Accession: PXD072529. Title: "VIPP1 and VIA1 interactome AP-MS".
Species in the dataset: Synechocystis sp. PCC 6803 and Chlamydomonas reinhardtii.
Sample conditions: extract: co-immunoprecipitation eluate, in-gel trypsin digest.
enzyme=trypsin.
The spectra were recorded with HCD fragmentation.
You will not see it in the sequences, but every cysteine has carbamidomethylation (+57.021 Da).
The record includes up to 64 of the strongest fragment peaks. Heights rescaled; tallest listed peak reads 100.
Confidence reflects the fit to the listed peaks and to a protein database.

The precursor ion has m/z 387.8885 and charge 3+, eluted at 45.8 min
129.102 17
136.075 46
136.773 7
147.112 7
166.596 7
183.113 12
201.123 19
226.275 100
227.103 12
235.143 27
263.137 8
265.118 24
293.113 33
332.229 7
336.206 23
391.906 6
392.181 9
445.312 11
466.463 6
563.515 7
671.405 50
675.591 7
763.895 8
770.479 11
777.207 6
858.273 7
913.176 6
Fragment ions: 147.112 -> y1; 332.229 -> y3; 445.312 -> y4; 671.405 -> y6; 336.206 -> y6(2+); 770.479 -> y7; 263.137 -> b2; 392.181 -> b3; 129.102 -> y1-H2O; 235.143 -> a2; 227.103 -> internal PE; 265.118 -> internal YE-CO; 293.113 -> internal YE; 136.075 -> imm(Y)
Shortlist:
1) VYEVPELGKK - 0.99
Molecular formula: C54H88N12O16
Monoisotopic mass: 1160.6441 Da
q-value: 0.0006
Residues the ladder does not order: V1-Y2, P5-E6, G8-K9